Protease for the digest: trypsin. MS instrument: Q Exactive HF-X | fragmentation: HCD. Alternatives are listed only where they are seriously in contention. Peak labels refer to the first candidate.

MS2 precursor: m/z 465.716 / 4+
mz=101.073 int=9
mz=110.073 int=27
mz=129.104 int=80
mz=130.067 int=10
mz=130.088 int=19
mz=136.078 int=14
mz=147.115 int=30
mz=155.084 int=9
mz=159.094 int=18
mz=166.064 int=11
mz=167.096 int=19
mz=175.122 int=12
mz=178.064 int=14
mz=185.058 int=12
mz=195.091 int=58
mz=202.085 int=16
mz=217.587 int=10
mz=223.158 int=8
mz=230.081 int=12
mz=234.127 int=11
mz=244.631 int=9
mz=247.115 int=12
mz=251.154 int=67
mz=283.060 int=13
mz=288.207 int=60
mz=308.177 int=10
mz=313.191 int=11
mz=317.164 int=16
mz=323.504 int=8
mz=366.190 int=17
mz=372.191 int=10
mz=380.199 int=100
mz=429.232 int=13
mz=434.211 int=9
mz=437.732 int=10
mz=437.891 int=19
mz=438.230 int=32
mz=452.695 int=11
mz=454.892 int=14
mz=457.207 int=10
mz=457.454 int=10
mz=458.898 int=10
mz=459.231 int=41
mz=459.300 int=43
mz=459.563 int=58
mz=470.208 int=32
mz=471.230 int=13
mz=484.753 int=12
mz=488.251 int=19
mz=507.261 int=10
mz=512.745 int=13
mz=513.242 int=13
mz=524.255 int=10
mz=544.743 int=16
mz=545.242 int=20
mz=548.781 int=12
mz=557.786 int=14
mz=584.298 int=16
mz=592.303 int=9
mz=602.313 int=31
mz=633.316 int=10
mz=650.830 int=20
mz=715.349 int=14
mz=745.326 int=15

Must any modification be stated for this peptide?
None to report.

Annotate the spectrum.
147.115 is y1; 592.303 is y5; 429.232 is y7++; 557.786 is y9++; 372.191 is y9+++; 650.830 is y10++; 715.349 is y11++; 230.081 is b2; 129.104 is y1-H2O; 130.088 is y1-NH3; 159.094 is y3-H2O++; 484.753 is y8-NH3++; 548.781 is y9-H2O++; 202.085 is a2; 101.073 is imm Q; 110.073 is imm H

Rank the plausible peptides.
NDSNEWEQHKEQSTK (confidence 0.99)

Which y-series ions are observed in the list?
y1, y5, y7, y9, y10 and y11.

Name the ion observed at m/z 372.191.
For m/z 372.191, the assignment is y9+++: the last 9 residues (EQHKEQSTK), charge 3+.

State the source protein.
Uncharacterized protein (CNY62_07170, A0A1D2LSZ7, Brochothrix thermosphacta), residues 70 to 84 (shared; other genes: 1).

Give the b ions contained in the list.
b2.